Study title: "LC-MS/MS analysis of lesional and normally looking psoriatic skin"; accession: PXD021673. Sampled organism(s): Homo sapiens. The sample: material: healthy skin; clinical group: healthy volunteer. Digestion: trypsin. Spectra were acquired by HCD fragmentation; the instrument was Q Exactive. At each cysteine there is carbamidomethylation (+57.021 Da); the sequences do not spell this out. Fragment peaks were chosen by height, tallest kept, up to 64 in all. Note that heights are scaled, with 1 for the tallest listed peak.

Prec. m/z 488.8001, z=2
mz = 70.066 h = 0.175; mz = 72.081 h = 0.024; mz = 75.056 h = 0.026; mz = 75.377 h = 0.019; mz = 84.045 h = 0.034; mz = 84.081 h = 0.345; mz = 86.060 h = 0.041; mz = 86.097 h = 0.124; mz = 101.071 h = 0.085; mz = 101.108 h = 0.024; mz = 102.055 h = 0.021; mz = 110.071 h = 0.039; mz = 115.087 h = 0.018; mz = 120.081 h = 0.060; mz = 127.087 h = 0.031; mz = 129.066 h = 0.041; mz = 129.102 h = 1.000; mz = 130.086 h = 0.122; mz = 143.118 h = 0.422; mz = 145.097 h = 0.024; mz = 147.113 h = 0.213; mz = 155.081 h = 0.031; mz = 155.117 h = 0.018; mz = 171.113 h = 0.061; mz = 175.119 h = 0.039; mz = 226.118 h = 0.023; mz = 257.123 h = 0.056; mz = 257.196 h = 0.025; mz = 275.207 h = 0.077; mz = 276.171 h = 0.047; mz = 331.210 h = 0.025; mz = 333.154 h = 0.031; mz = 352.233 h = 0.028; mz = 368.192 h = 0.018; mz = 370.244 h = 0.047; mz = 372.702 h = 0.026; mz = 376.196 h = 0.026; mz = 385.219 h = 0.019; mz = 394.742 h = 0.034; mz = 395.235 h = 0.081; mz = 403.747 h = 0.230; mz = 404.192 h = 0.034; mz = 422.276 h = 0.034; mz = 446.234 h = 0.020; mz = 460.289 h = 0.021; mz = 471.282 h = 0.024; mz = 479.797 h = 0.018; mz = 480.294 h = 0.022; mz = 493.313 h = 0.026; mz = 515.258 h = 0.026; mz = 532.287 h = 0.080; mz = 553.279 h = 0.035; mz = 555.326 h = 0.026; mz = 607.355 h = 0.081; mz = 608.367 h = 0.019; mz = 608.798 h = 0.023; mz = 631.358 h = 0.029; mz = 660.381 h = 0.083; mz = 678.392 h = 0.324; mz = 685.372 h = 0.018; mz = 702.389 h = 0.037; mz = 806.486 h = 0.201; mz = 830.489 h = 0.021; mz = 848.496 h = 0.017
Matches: {"GIKANAFKK": "99%"}
Mods: none
Molecular formula: C45H77N13O11
Explained intensity: 76%
Bonds covered: 8 of 8
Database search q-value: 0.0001
Organism: Homo sapiens
Measured neutral mass: 975.586 Da
Stretches of unproven order: none
Fragment matches: y1-H2O 129.102; a2 143.118; immonium K-NH3 84.081; y6 678.392; y7++ 403.747; y1 147.113; y7 806.486; immonium L/I 86.097; y1-NH3 130.086; y7-NH3++ 395.235; y5 607.355; y2 275.207; b2 171.113; immonium F 120.081; ANA internal 257.123; b4 370.244; FK internal 276.171; b7 702.389; y3 422.276; ANAF internal 404.192; NAF internal 333.154; b4-H2O 352.233; y4 493.313; b6 555.326; y2-H2O 257.196; immonium K 101.108; y8++ 460.289; b8 830.489; KANA internal 385.219; parent-H2O++ 479.797; b7-NH3 685.372